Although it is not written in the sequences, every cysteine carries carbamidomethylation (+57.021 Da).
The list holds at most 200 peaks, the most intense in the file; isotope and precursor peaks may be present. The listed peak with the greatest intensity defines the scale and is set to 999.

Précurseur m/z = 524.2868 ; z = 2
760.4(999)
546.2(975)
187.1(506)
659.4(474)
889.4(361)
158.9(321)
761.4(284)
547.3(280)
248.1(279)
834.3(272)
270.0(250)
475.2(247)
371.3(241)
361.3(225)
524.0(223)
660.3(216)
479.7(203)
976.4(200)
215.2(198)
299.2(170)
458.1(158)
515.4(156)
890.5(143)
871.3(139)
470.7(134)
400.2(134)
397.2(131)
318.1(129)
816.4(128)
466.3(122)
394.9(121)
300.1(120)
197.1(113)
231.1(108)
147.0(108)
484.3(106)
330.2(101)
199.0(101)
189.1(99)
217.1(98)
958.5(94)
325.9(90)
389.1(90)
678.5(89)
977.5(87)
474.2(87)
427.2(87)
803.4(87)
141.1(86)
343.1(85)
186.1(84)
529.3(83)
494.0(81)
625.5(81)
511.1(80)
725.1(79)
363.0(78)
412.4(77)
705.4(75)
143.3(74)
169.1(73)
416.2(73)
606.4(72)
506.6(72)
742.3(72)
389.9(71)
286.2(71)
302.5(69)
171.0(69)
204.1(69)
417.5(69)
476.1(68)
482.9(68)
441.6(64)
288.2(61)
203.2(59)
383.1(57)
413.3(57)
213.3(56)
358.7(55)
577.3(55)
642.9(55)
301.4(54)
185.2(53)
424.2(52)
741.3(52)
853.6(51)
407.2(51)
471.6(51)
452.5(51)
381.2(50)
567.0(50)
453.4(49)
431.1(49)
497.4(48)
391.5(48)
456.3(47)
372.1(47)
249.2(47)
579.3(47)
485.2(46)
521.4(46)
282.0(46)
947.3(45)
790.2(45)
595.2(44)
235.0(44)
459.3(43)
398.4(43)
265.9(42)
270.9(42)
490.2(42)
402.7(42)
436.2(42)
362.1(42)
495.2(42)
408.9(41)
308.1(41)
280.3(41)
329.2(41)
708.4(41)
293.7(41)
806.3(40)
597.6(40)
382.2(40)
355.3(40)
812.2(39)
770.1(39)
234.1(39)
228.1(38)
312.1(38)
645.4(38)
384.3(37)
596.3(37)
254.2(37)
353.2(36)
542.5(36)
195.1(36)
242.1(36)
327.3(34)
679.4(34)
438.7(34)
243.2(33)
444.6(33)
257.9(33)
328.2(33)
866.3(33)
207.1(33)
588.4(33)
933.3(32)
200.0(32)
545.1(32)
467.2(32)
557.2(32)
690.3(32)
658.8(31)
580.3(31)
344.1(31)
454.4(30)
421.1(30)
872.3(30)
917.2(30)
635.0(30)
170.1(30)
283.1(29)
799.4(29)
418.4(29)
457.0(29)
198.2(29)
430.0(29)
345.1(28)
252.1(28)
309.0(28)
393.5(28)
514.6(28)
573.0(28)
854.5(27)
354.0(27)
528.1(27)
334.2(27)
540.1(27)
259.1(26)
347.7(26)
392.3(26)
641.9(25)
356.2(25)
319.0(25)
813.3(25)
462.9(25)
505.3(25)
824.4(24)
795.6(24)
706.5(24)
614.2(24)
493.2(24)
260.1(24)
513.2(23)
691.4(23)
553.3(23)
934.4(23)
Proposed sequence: ASETIANLTK
Reliability: secure, 99%
Calculated mass: 1046.5608 Da | Mass error: -1.7 ppm | Bonds covered: 9 of 9 | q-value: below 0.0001 | Protein's organism: Filifactor alocis | Order taken from the database: none
Identified fragments:
  760.4 y7+
  546.2 y5+
  659.4 y6+
  889.4 y8+
  158.9 b2+
  761.4 y7+ isotope
  547.3 y5+ isotope
  248.1 y2+
  270.0 b3-H2O+
  475.2 y4+
  361.3 y3+
  660.3 y6+ isotope
  976.4 y9+
  515.4 prec-H2O++
  890.5 y8+ isotope
  231.1 y2-NH3+
  147.0 y1+
  484.3 b5-H2O+
  330.2 y6++
  389.1 b4+
  977.5 y9+ isotope
  474.2 a5+
  141.1 b2-H2O+
  343.1 y3-H2O+
  476.1 y4+ isotope
  485.2 b5-H2O+ isotope
  362.1 y3+ isotope

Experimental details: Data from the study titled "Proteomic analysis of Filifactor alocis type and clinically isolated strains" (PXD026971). Origin (species): Filifactor alocis. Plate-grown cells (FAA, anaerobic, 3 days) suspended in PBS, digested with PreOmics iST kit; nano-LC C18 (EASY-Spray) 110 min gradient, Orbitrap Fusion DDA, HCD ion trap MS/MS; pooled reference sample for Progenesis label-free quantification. Sample details: material: cells; medium: fastidious anaerobe agar; time: 3 days; extract: tryptic digest (PreOmics iST). The peptides come from proteins digested with trypsin. Acquisition details: instrument Orbitrap Fusion, fragmentation HCD. Fragments were measured at unit resolution, so match them within 0.5 m/z.